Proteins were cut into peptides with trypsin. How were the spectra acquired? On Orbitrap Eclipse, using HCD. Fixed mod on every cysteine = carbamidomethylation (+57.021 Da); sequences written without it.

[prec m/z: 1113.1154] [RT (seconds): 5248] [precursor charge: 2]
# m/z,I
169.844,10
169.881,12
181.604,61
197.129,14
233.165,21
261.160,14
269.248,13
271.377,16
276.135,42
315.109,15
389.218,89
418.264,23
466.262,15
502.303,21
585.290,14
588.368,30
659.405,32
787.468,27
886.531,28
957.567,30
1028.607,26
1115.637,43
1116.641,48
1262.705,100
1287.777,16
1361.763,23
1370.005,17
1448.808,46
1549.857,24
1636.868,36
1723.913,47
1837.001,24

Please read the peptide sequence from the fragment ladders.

The neutral mass calculated from the precursor m/z 1113.1154 and charge 2+ is 2224.216 Da.

We read the y series from the C-terminus, starting from water plus a proton (19.018):
y(n) 418.264: +399.246 = a gap, not read here
y(n) 588.368: +170.104 = a gap (could be A + V, or G + L/I, in either order)
y(n) 659.405: +71.037 = A
y(n) 787.468: +128.063 = Q
y(n) 886.531: +99.063 = V
y(n) 957.567: +71.036 = A
y(n) 1028.607: +71.040 = A
y(n) 1115.637: +87.030 = S
y(n) 1262.705: +147.068 = F
y(n) 1361.763: +99.058 = V
y(n) 1448.808: +87.045 = S
y(n) 1549.857: +101.049 = T
y(n) 1723.913: +174.056 = perhaps S + S
y(n) 1837.001: +113.088 = L/I
From the end of the y ladder to the whole peptide (MH+): 388.22 = a gap, not read here

Stepping through the b ions from the N-terminus, beginning from a proton (1.007):
b2 261.160: +260.153 = a gap (could be F + L/I, in either order)
b3 389.218: +128.058 = Q
b4 502.303: +113.085 = L/I

These singly charged ions give only part of the sequence: [260.153]QL[174.056]TSVFSAAVQA[170.104][399.246]. L = Leu or Ile.

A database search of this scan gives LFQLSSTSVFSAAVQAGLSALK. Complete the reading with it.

260.153 Da is LF, whose residues add up to 260.152.
174.056 Da is SS, whose residues add up to 174.064.
170.104 Da is GL, whose residues add up to 170.106.
399.246 Da is SALK, whose residues add up to 399.248.
Calculated mass 2224.210 Da; observed 2224.216 Da.

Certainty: 99%
Peak annotations:
a2	233.17
b2	261.16
internal FQ	276.14
b3	389.22
y4	418.26
b4	502.30
y6	588.37
y7	659.41
y8	787.47
y9	886.53
y10	957.57
y11	1028.61
y12	1115.64
y12+i	1116.64
y13	1262.71
y14	1361.76
y15	1448.81
y16	1549.86
y17	1636.87
y18	1723.91
y19	1837.00